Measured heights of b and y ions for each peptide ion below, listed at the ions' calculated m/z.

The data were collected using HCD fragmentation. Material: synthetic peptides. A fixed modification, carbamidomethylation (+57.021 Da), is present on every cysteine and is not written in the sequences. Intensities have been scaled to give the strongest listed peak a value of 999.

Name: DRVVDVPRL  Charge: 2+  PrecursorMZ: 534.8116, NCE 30
(132.102, 330) "y1"
(272.135, 100) "b2"
(385.256, 90) "y3"
(469.264, 150) "b8^2"
(470.272, 160) "b4"
(477.298, 999) "y8^2"
(484.324, 909) "y4"
(585.299, 909) "b5"
(599.351, 110) "y5"
(684.367, 210) "b6"
(698.420, 100) "y6"
(797.488, 110) "y7"

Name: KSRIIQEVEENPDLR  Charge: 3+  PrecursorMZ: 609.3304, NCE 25
(175.119, 60) "y1"
(250.645, 160) "y4^2"
(288.203, 999) "y2"
(299.705, 20) "b5^2"
(307.666, 50) "y5^2"
(363.735, 110) "b6^2"
(372.188, 20) "y6^2"
(403.230, 20) "y3"
(428.256, 490) "b7^2"
(436.709, 40) "y7^2"
(477.790, 949) "b8^2"
(485.319, 20) "b4"
(486.243, 70) "y8^2"
(500.283, 549) "y4"
(542.311, 519) "b9^2"
(598.404, 40) "b5"
(606.833, 400) "b10^2"
(614.326, 440) "y5"
(614.794, 30) "y10^2"
(663.854, 450) "b11^2"
(726.462, 70) "b6"
(743.368, 509) "y6"
(769.894, 719) "b13^2"
(849.444, 210) "y14^2"
(855.505, 180) "b7"
(872.411, 779) "y7"
(954.573, 120) "b8"
(971.479, 150) "y8"
(1083.616, 60) "b9"
(1100.522, 70) "y9"
(1212.658, 30) "b10"
(1326.701, 20) "b11"

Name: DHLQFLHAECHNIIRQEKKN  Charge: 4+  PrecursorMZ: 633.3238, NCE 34
(133.061, 200) "y1"
(253.093, 999) "b2"
(261.156, 160) "y2"
(366.177, 220) "b3"
(446.227, 110) "b7^2"
(463.544, 10) "b11^3"
(481.746, 30) "b8^2"
(494.236, 120) "b4"
(501.558, 40) "b12^3"
(546.267, 30) "b9^2"
(547.283, 30) "y13^3"
(592.969, 100) "y14^3"
(626.282, 30) "b10^2"
(630.664, 20) "y15^3"
(640.365, 60) "y10^2"
(641.304, 130) "b5"
(646.352, 10) "y5"
(679.686, 30) "y16^3"
(694.812, 20) "b11^2"
(714.681, 10) "b17^3"
(720.380, 50) "y11^2"
(722.373, 40) "y17^3"
(754.388, 220) "b6"
(757.380, 30) "b18^3"
(760.067, 100) "y18^3"
(784.902, 60) "y12^2"
(802.453, 20) "y6"
(820.420, 120) "y13^2"
(888.950, 90) "y14^2"
(891.447, 20) "b7"
(915.537, 20) "y7"
(945.492, 40) "y15^2"
(1019.026, 20) "y16^2"
(1142.664, 10) "y9"

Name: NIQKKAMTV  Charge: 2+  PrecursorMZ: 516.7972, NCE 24
(118.086, 42) "y1"
(219.134, 458) "y2"
(228.134, 541) "b2"
(350.174, 62) "y3"
(356.193, 166) "b3"
(403.234, 291) "y7^2"
(407.734, 83) "b7^2"
(458.258, 395) "b8^2"
(459.776, 395) "y8^2"
(484.288, 42) "b4"
(549.307, 187) "y5"
(612.383, 83) "b5"
(677.401, 395) "y6"
(683.420, 104) "b6"
(805.460, 999) "y7"
(814.460, 354) "b7"
(915.508, 42) "b8"

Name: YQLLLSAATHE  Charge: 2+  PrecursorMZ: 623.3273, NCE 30
(285.119, 260) "y2"
(292.129, 999) "b2"
(386.167, 160) "y3"
(405.213, 440) "b3"
(457.204, 90) "y4"
(518.297, 90) "b4"
(528.241, 110) "y5"
(615.273, 420) "y6"
(728.357, 470) "y7"
(789.451, 30) "b7"
(841.441, 400) "y8"
(954.525, 629) "y9"